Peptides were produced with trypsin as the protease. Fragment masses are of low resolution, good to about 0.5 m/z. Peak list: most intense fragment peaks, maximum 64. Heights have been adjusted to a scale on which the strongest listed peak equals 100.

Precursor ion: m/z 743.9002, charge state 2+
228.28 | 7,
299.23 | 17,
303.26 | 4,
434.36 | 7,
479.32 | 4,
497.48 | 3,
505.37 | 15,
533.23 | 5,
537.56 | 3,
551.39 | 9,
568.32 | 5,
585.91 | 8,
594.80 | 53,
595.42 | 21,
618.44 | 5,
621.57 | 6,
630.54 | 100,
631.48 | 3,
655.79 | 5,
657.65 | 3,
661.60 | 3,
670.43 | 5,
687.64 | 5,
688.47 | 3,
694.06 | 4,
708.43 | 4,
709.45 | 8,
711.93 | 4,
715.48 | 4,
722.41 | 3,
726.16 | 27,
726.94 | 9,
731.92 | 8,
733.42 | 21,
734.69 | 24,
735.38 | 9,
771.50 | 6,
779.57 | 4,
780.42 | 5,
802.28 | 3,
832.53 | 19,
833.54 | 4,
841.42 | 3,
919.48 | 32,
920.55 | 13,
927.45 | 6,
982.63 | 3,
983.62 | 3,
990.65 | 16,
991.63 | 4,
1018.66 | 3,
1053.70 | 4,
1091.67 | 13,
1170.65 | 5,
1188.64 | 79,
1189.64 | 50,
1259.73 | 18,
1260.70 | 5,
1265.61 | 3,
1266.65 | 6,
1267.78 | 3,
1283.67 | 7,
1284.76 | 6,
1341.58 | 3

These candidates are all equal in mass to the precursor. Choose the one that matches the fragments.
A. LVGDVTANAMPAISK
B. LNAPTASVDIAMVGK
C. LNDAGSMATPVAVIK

The answer is LNAPTASVDIAMVGK, option B. In terms of matched b and y ions, the counts are 3 for A, 22 for B and 5 for C.

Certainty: very high
Interpreted peaks: [(303.26, "y3 +VGK"), (434.36, "y4 +M"), (505.37, "y5 +A"), (618.44, "y6 +I"), (733.42, "y7 +D"), (832.53, "y8 +V"), (919.48, "y9 +S"), (990.65, "y10 +A"), (1091.67, "y11 +T"), (1188.64, "y12 +P"), (594.80, "y12²⁺"), (1259.73, "y13 +A"), (630.54, "y13²⁺"), (228.28, "b2 +LN"), (299.23, "b3 +A"), (497.48, "b5 +PT"), (568.32, "b6 +A"), (982.63, "b10"), (1053.70, "b11 +A"), (1283.67, "b13 +MV"), (715.48, "y7-H2O"), (1170.65, "y12-H2O"), (479.32, "b5-H2O"), (551.39, "b6-NH3"), (1266.65, "b13-NH3"), (734.69, "prec-H2O²⁺"), (833.54, "y8 13C"), (920.55, "y9 13C"), (991.63, "y10 13C"), (1189.64, "y12 13C"), (1260.70, "y13 13C"), (1267.78, "b13-NH3 13C"), (1284.76, "b13 13C")]